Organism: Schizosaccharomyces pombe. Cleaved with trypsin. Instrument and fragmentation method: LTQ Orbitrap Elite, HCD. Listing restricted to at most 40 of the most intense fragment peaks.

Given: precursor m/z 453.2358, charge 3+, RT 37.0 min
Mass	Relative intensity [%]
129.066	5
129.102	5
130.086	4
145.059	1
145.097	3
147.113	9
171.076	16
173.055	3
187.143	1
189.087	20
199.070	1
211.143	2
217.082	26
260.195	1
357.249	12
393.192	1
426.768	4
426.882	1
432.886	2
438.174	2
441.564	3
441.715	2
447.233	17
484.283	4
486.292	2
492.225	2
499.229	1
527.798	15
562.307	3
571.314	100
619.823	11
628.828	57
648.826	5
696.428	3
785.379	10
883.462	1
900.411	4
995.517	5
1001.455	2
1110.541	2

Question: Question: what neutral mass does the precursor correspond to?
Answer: 1356.686 Da, which is the difference m/z − 1.00728 multiplied by 3.

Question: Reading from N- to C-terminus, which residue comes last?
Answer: It is lysine (K).

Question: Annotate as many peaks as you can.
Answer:
147.113: y1
260.195: y2
357.249: y3
486.292: y4
696.428: y6
426.768: y7^2
484.283: y8^2
527.798: y9^2
571.314: y10^2
628.828: y11^2
217.082: b2
1001.455: b9
129.102: y1-18
130.086: y1-17
562.307: y10-18^2
619.823: y11-18^2
199.070: b2-18
492.225: b9-18^2
189.087: a2
447.233: prec-18^3
211.143: int PI

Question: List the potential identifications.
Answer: TDSSDRPIEPLK
How sure: 99%
Other contenders: none close

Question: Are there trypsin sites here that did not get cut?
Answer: Missed sites: 0.